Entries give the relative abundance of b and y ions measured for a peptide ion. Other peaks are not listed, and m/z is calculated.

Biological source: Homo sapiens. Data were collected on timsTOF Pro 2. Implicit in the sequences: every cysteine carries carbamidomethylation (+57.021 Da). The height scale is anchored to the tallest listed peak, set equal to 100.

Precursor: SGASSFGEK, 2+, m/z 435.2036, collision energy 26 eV
216.0979	41	b3
333.1768	29	y3
390.1619	16	b5
480.2453	22	y4
567.2773	23	y5
654.3093	100	y6
723.2944	14	b8
725.3464	32	y7
782.3679	28	y8

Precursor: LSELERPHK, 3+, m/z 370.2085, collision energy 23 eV
330.1660	55	b3
381.2245	41	y3
390.2298	83	y6++
454.7511	46	y7++
498.2671	100	y8++
537.3256	49	y4
666.3682	41	y5
779.4523	36	y6
908.4948	13	y7

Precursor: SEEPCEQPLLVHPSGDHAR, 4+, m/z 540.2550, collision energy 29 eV
217.0819	76	b2
346.1245	28	b3
370.1777	66	y7++
383.2150	73	y3
438.7072	82	y8++
443.1772	55	b4
488.2414	100	y9++
544.7834	65	y10++
601.3254	54	y11++
603.2079	75	b5
642.2954	79	y6
649.8518	37	y12++
739.3482	82	y7
860.3091	55	b7
876.4071	63	y8
975.4755	38	y9